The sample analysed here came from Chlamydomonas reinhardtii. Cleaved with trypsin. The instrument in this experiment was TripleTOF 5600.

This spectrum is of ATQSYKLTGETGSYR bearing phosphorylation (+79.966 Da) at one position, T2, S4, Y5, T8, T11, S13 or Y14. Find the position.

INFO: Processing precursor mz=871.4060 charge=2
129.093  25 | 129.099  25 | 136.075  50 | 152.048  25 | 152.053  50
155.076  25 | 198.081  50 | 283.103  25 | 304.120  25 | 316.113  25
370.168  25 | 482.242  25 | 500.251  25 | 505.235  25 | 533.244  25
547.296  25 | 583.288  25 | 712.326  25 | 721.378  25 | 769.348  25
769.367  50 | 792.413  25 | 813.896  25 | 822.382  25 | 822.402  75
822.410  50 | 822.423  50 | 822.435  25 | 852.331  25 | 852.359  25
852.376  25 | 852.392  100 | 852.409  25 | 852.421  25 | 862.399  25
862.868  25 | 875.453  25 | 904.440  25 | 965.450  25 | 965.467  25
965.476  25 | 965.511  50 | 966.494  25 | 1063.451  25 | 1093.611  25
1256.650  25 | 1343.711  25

The observation of b7 at 792.413 and y9 at 1063.451 is consistent with T8 and inconsistent with Y5. The fragment evidence, y5 at 583.288 and y7 at 769.348, agrees with T8 but not with T11. It is T8, and not S4, that fits b7 at 792.413 and y9 at 1063.451. The site is T8, and the peptide is written ATQSYKLT[Phospho]GETGSYR.

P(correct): 99%
Peak assignments: 482.242 y4; 583.288 y5 +T; 712.326 y6 +E; 769.348 y7 +G; 1063.451 y9 +LT[Phospho]; 792.413 b7; 852.392 y8-H3PO4; 965.467 y9-H3PO4; 547.296 y10-H3PO4^2+; 1256.650 y11-H3PO4; 370.168 b4-H2O; 533.244 b5-H2O; 875.453 b8-H3PO4; 822.402 precursor-H3PO4^2+; 862.399 precursor-H2O^2+; 862.868 precursor-NH3^2+; 136.075 imm. Y